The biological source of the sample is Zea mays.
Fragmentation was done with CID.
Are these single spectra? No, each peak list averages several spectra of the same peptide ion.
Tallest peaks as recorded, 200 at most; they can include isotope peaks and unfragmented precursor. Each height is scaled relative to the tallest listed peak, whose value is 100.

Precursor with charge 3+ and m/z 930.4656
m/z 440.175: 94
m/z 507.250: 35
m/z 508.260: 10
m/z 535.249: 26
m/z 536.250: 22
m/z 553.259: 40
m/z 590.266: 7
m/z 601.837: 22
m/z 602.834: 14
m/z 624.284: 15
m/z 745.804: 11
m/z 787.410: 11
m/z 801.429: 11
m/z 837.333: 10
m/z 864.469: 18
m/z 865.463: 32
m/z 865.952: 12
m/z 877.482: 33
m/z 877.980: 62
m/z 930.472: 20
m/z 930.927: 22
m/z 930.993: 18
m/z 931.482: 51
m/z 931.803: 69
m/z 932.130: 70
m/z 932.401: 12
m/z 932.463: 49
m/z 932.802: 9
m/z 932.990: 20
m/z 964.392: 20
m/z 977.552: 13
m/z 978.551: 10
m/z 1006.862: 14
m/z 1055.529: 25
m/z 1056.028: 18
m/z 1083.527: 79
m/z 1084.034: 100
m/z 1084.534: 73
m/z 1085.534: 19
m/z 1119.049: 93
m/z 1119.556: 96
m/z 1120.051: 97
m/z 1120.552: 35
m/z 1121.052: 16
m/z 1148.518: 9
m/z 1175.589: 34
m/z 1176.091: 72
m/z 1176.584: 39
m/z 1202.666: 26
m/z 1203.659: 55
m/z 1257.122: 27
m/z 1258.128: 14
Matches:
1. EFYIAGESYAGHYVPQLAQLIYEK (confidence 90%)
Modified residues: none | Theoretical neutral mass: 2788.3748 Da
Peak assignments:
* 864.469 = y7
* 977.552 = y8
* 1202.666 = y10
* 601.837 = y10(2+)
* 801.429 = y13(2+)
* 865.463 = y15(2+)
* 1083.527 = y19(2+)
* 1119.049 = y20(2+)
* 1175.589 = y21(2+)
* 1257.122 = y22(2+)
* 440.175 = b3
* 553.259 = b4
* 624.284 = b5
* 1176.091 = b21(2+)
* 535.249 = b4-18
* 865.952 = y15(2+)+i
* 978.551 = y8+i
* 1084.034 = y19(2+)+i
* 1084.534 = y19(2+)+2i
* 1119.556 = y20(2+)+i
* 1120.051 = y20(2+)+2i
* 1120.552 = y20(2+)+3i
* 1176.584 = b21(2+)+i